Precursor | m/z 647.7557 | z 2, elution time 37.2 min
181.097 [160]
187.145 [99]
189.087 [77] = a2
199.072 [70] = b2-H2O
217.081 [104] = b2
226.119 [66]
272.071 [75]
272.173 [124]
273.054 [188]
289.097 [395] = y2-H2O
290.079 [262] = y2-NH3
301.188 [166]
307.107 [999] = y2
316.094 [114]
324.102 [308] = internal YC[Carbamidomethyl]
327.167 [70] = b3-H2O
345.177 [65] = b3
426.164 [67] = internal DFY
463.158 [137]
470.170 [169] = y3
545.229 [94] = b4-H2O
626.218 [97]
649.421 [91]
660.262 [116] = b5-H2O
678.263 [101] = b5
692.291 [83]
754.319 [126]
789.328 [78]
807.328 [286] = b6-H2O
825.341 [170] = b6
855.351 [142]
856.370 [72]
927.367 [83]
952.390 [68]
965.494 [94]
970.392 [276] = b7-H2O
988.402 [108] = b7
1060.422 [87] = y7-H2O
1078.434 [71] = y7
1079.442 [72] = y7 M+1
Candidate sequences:
- TDKW[Dioxidation]DFYC[Carbamidomethyl]Q: 0.90
Molecular formula: C57H75N13O20S
Calculated monoisotopic mass: 1293.4972 Da
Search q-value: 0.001
Source protein: Melanoma-derived growth regulatory protein (MIA, Q16674)
Protein's organism: Homo sapiens
Neutral mass: 1293.497 Da

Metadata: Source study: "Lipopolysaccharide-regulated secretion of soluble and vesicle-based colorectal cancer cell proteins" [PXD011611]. Species sampled: Homo sapiens. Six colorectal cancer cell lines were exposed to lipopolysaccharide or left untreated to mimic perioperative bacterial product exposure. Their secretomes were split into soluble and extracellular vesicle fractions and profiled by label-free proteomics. Proteins were subjected to digestion with trypsin. Note that the data were acquired on Q Exactive with HCD fragmentation.